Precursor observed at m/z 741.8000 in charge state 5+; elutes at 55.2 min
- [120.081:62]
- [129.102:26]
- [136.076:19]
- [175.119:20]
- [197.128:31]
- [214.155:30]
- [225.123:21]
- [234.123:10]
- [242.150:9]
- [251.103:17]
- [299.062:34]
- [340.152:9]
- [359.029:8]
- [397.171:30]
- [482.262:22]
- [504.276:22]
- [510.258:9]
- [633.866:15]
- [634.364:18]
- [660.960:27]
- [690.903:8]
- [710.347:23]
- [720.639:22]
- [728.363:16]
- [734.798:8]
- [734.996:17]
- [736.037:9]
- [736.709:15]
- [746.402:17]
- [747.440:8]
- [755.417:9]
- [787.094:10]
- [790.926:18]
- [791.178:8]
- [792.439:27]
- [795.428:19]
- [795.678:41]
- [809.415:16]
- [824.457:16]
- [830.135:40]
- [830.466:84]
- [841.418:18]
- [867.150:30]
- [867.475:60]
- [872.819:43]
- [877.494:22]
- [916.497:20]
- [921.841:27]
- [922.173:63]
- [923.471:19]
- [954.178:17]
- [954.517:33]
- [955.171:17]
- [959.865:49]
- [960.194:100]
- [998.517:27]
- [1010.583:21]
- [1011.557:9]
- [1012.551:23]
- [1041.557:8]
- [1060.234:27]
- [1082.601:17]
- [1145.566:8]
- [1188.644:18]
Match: QIDGIGSGVNFQLNNQHKFNILILYSTTRKER as its M+1 isotope
P(correct): 0.70
Other candidates: QIDGIGSGVNFQLNNQHKFN(deam)ILILYSTTRKER 0.05; something else 0.25
Peak labels (best match): 120.081 -> immonium F; 136.076 -> immonium Y; 175.119 -> y1; 214.155 -> a2; 225.123 -> b2-NH3; 242.150 -> b2; 340.152 -> b3-NH3; 397.171 -> b4-NH3; 510.258 -> b5-NH3; 633.866 -> y10 2+; 634.364 -> y10 2+ isotope; 710.347 -> b8-H2O; 728.363 -> b8; 792.439 -> y19 3+; 809.415 -> b9-H2O; 830.135 -> y20 3+; 830.466 -> y20 3+ isotope; 872.819 -> y21 3+; 877.494 -> y7; 921.841 -> y22 3+; 922.173 -> y22 3+ isotope; 923.471 -> b10-H2O; 959.865 -> y23 3+; 960.194 -> y23 3+ isotope

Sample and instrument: Source species: Homo sapiens. The peptides come from proteins digested with trypsin. Precursors were fragmented using HCD.